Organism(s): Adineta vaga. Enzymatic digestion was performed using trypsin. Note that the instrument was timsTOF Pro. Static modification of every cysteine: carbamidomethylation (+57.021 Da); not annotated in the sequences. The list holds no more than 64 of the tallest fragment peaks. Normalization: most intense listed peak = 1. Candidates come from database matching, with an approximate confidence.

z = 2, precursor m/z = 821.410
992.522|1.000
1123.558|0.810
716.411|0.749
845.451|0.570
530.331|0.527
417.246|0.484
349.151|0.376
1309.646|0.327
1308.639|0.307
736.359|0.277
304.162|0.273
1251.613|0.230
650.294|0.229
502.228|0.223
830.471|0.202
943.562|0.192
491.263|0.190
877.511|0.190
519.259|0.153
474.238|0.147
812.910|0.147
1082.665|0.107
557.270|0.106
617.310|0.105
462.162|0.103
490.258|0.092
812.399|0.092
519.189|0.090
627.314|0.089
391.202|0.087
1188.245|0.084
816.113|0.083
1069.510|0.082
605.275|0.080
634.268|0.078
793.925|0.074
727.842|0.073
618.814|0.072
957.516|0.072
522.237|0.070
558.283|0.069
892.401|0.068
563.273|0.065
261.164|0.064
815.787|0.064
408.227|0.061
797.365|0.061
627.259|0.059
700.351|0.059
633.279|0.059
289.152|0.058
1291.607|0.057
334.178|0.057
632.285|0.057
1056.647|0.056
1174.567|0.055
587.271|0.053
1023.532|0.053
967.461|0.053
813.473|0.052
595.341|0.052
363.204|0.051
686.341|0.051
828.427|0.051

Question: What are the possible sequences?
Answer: GLYGQMFEWLIER, probability 99%

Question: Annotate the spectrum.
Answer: 304.162 = y2 | 417.246 = y3 | 530.331 = y4 | 716.411 = y5 | 845.451 = y6 | 992.522 = y7 | 1123.558 = y8 | 1251.613 = y9 | 1308.639 = y10 | 736.359 = y11++ | 334.178 = b3 | 391.202 = b4 | 519.259 = b5 | 650.294 = b6 | 797.365 = b7 | 828.427 = y6-NH3 | 617.310 = y9-H2O++ | 1291.607 = y10-NH3 | 727.842 = y11-NH3++ | 502.228 = b5-NH3 | 632.285 = b6-H2O | 633.279 = b6-NH3 | 363.204 = a4 | 491.263 = a5 | 812.399 = p-H2O++ | 812.910 = p-NH3++ | 349.151 = internal-YGQ | 1309.646 = y10 13C

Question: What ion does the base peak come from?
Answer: m/z 992.522 is y7: the last 7 residues (FEWLIER), charge 1+.

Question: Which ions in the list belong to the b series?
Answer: b3, b4, b5, b6 and b7.